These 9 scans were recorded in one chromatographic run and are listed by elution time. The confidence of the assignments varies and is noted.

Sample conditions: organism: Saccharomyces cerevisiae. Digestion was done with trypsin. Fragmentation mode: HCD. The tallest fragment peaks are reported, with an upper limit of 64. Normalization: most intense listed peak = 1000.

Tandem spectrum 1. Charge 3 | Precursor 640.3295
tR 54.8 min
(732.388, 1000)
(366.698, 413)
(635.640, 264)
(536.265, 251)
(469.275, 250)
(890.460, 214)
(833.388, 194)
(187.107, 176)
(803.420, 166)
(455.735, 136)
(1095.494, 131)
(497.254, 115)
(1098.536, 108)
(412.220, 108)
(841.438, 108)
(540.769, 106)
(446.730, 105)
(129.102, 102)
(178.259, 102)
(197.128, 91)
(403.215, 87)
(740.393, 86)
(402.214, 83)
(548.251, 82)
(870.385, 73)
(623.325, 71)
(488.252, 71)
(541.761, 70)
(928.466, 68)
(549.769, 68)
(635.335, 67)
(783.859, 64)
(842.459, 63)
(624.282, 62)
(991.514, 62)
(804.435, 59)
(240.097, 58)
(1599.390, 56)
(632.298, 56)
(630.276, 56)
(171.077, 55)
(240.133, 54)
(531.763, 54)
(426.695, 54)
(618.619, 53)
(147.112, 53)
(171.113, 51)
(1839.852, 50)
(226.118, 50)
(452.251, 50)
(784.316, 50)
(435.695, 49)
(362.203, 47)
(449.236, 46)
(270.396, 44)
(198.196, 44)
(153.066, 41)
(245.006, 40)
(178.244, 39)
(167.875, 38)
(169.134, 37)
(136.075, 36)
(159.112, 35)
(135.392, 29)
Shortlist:
* [Acetyl]-KNALPSSTSTSAPVSSTNK [medium]
Peak labels:
129.10 → y1-H2O
147.11 → y1
159.11 → int. VS-CO
169.13 → int. PV-CO
171.11 → b1
187.11 → int. VS
197.13 → int. PV
362.20 → y3
366.70 → y7++
402.21 → y8++
412.22 → b8-H2O++
449.24 → y4
452.25 → b4-NH3
455.74 → b9-H2O++
469.28 → b4
536.27 → y5
549.77 → b11-H2O++
635.34 → y6
732.39 → y7
740.39 → b7
803.42 → y8
841.44 → b8
890.46 → y9
928.47 → b9
991.51 → y10
1098.54 → b11-H2O

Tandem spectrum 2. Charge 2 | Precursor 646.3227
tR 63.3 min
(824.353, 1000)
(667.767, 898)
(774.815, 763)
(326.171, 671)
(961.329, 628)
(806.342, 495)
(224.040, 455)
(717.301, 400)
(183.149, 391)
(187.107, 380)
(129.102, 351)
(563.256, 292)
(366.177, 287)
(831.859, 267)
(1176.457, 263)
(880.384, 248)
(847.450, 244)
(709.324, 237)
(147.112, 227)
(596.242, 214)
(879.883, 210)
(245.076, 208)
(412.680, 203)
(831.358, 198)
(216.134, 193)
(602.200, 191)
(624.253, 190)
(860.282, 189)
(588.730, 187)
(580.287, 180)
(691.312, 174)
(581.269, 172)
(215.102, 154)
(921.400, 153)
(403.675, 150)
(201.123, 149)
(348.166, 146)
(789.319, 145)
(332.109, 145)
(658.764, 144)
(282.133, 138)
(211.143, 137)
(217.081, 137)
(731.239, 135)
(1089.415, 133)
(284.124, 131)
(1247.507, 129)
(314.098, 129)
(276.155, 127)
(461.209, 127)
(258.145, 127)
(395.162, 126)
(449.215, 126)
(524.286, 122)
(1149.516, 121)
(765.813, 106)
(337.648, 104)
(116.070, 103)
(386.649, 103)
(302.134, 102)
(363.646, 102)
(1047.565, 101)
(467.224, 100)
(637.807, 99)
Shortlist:
* DESLTDKNIEK [medium]
Peak labels:
129.10 → y1-H2O
147.11 → y1
217.08 → a2
245.08 → b2
258.15 → y2-H2O
276.16 → y2
314.10 → b3-H2O
332.11 → b3
524.29 → y9++
637.81 → p-NH3++
847.45 → y7
1047.57 → y9

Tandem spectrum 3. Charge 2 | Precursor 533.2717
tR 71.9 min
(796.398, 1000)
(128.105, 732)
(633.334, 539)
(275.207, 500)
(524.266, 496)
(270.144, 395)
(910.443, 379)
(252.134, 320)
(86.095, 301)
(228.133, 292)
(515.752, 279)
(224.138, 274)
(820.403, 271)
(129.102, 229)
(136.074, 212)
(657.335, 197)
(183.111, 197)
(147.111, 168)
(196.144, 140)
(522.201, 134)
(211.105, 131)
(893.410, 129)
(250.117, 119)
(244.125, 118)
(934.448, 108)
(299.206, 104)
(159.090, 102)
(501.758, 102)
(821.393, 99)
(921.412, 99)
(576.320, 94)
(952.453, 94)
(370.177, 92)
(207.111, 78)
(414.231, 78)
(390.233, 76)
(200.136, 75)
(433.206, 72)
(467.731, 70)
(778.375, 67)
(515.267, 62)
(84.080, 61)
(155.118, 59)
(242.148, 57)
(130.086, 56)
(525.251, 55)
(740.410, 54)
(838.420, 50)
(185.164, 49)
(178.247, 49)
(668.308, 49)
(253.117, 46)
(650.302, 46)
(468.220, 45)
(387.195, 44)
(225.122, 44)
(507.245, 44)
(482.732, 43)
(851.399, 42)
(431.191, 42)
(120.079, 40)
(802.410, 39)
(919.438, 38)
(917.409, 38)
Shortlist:
* [Acetyl]-LNYGWDKK [medium]
Peak labels:
84.08 → imm K-NH3
86.10 → imm L/I
128.11 → a1
129.10 → y1-H2O
130.09 → y1-NH3
136.07 → imm Y
147.11 → y1
159.09 → imm W
242.15 → a2
252.13 → b2-H2O
253.12 → b2-NH3
270.14 → b2
275.21 → y2
390.23 → y3
433.21 → b3
522.20 → int. YGWD
524.27 → p-H2O++
576.32 → y4
633.33 → y5
778.38 → y6-H2O
796.40 → y6
893.41 → y7-NH3
910.44 → y7
919.44 → b7

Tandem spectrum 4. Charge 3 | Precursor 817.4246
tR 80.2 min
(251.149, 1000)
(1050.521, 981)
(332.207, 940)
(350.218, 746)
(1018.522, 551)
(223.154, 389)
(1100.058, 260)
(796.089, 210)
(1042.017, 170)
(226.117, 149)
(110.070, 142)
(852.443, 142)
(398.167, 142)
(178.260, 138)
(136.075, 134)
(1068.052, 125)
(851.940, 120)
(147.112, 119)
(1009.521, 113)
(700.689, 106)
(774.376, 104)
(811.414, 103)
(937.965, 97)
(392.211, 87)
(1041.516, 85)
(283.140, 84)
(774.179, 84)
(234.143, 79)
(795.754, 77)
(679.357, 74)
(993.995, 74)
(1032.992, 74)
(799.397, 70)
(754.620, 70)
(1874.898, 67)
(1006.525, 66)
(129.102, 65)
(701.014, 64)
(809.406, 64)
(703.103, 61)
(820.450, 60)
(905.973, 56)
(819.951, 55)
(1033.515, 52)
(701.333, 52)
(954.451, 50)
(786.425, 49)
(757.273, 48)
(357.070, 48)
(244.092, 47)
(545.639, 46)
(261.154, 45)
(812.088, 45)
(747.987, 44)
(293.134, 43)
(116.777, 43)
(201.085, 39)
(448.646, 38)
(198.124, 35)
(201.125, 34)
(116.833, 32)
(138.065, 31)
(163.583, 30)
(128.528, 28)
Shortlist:
* HLVPQGN[Deamidated]GYSLYIRPTM[Oxidation]IGTSK as its M+1 isotope [medium]
Peak labels:
110.07 → imm H
129.10 → y1-H2O
136.08 → imm Y
147.11 → y1
198.12 → int. PQ-CO
223.15 → a2
226.12 → int. PQ
234.14 → y2
251.15 → b2
283.14 → int. PQG
332.21 → b3-H2O
350.22 → b3
392.21 → y4
398.17 → int. PQGN[Deamidated]
795.75 → p-CH4SO+++
796.09 → p-CH4SO+++ M+1
811.41 → p-NH3+++
851.94 → y15++
852.44 → y15++ M+1
937.97 → y17++
1006.53 → y9
1018.52 → y19-CH4SO++
1041.52 → y19-H2O++
1042.02 → y19-NH3++
1050.52 → y19++
1068.05 → y20-CH4SO++
1100.06 → y20++

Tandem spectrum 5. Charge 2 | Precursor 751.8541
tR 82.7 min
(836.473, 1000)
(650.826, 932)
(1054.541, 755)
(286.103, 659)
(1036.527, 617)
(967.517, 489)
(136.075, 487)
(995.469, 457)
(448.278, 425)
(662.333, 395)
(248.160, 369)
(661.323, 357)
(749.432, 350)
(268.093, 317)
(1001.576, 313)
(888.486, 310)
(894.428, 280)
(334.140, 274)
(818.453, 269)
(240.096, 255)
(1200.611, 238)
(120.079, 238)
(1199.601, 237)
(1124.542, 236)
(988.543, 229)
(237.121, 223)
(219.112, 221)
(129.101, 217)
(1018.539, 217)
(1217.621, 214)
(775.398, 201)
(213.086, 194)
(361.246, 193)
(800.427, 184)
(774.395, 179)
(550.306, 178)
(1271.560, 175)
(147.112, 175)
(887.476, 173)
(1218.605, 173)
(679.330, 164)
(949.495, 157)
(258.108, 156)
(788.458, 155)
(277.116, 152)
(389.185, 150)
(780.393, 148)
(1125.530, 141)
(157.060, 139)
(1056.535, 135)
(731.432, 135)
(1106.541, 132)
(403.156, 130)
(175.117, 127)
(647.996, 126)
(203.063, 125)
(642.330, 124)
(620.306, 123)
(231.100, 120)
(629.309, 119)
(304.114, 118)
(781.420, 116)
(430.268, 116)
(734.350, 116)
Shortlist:
* DSTYS[Dehydrated]MSSTLSLTK [medium]
* DST[Dehydrated]YSMSSTLSLTK [very low]
Peak labels, taking the likeliest candidate:
129.10 → y1-H2O
136.08 → imm Y
147.11 → y1
203.06 → b2
248.16 → y2
286.10 → b3-H2O
304.11 → b3
334.14 → int. TYS[Dehydrated]
361.25 → y3
430.27 → y4-H2O
448.28 → y4
650.83 → y12++
731.43 → y7-H2O
749.43 → y7
818.45 → y8-H2O
836.47 → y8
949.50 → y9-H2O
967.52 → y9
1018.54 → y10-H2O
1036.53 → y10
1199.60 → y11
1200.61 → y11 M+1

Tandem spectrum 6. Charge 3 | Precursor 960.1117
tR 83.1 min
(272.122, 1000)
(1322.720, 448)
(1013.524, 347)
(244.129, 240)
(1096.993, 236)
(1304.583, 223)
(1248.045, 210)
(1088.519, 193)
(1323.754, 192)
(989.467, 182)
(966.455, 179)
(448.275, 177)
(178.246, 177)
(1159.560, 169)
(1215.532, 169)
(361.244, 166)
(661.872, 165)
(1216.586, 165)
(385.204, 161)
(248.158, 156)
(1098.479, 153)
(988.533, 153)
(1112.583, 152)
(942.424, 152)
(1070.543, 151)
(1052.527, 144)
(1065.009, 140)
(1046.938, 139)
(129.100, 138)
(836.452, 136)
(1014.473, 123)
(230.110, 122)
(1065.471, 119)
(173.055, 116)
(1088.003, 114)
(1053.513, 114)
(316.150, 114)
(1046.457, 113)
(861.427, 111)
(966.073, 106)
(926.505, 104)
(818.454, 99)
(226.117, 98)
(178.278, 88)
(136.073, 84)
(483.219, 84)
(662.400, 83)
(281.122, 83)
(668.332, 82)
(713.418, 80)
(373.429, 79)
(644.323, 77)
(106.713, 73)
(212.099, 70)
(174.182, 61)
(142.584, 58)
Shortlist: unknown

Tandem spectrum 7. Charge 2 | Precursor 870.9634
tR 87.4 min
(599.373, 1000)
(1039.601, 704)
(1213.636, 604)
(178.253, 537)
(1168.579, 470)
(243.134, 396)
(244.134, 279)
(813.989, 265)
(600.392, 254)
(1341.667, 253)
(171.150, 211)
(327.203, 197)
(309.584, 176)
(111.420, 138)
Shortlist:
* VVQSNC[+71.0371]PETIPEILK [fairly high]
Peak labels:
171.15 → a2
243.13 → int. EI
327.20 → b3
599.37 → y5
1039.60 → y9
1213.64 → y10

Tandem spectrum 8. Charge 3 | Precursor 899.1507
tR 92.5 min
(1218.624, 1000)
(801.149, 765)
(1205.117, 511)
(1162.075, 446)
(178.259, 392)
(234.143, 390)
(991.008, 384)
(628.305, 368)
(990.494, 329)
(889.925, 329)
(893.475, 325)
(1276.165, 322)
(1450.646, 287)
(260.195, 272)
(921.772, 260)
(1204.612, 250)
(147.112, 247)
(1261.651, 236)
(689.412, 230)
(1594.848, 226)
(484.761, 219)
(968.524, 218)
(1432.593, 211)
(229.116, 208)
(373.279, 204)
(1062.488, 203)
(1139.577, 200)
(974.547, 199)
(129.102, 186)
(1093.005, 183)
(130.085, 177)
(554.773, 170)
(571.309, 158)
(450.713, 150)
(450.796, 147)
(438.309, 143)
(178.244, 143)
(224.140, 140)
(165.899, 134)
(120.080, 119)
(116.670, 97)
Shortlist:
* IRNEDLLNLNVALDDRN[Deamidated]GQSALIK [medium]
* IRNEDLLNLN[Deamidated]VALDDRNGQSALIK [very low]
Peak labels, taking the likeliest candidate:
129.10 → y1-H2O
130.09 → y1-NH3
147.11 → y1
229.12 → int. DL
260.20 → y2
373.28 → y3
484.76 → b8++
628.31 → b5
893.48 → p-NH3+++
968.52 → b8
990.49 → b17++
1162.08 → b21++
1204.61 → y22-H2O++
1205.12 → y22-NH3++
1218.62 → b22++

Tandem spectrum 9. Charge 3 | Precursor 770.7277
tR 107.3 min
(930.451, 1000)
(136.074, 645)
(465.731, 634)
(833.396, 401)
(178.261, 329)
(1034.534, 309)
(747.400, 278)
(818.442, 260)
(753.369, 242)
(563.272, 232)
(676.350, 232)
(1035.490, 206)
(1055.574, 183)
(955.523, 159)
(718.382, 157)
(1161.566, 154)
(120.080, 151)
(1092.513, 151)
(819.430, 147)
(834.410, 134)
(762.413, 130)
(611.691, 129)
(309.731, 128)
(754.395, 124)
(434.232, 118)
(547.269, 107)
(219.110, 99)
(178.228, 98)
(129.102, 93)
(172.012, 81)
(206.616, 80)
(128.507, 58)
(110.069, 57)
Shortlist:
* GPIELLQFGVYYPN[Deamidated]GESNALK [fairly high]
Chemical formula: C107H160N24O33
Mass error: +1.4 ppm
Order taken from the database: G1-G9, V10-Y11, G15-K21
Peak labels:
120.08 → imm F
129.10 → y1-H2O
136.07 → imm Y
465.73 → y9++
547.27 → y10++
718.38 → y7
833.40 → y8
930.45 → y9
955.52 → b9